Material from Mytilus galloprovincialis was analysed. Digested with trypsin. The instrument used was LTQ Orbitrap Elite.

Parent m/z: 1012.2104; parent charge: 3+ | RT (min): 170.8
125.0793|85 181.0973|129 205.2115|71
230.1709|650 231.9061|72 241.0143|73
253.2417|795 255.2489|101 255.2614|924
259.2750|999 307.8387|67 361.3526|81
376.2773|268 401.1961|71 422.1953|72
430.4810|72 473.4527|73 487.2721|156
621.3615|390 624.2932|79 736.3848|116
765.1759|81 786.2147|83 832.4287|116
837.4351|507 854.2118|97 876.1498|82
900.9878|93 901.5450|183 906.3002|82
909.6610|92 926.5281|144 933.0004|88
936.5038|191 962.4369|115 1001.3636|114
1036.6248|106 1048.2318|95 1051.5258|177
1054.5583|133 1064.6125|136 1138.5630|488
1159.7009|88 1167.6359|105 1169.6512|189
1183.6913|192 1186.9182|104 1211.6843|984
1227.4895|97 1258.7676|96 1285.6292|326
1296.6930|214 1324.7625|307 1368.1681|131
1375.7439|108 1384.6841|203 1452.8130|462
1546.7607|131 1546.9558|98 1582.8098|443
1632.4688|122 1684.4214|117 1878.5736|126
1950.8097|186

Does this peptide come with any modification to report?
Yes. To report: a TMT 6/10/11-plex tag on the N-terminus, a TMT 6/10/11-plex tag on K4 and a TMT 6/10/11-plex tag on K21.

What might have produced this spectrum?
[TMT6plex]-AADK[TMT6plex]GYFIQPTVFSDVTDNMK[TMT6plex]
P(correct): 99%
Other possibilities: none close

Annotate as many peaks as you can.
{"230.1709": "tag ion", "376.2773": "y1", "487.2721": "b3", "621.3615": "y3", "736.3848": "y4", "837.4351": "y5", "901.5450": "b5", "936.5038": "y6", "1036.6248": "a6", "1051.5258": "y7", "1064.6125": "b6", "1138.5630": "y8", "1183.6913": "a7", "1211.6843": "b7", "1285.6292": "y9", "1324.7625": "b8", "1384.6841": "y10", "1452.8130": "b9", "1582.8098": "y12"}

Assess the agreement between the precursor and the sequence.
Error +0.1 ppm vs. calculated m/z 1012.2103.

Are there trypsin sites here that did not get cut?
1, located after K4.

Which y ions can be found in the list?
y1, y3, y4, y5, y6, y7, y8, y9, y10 and y12.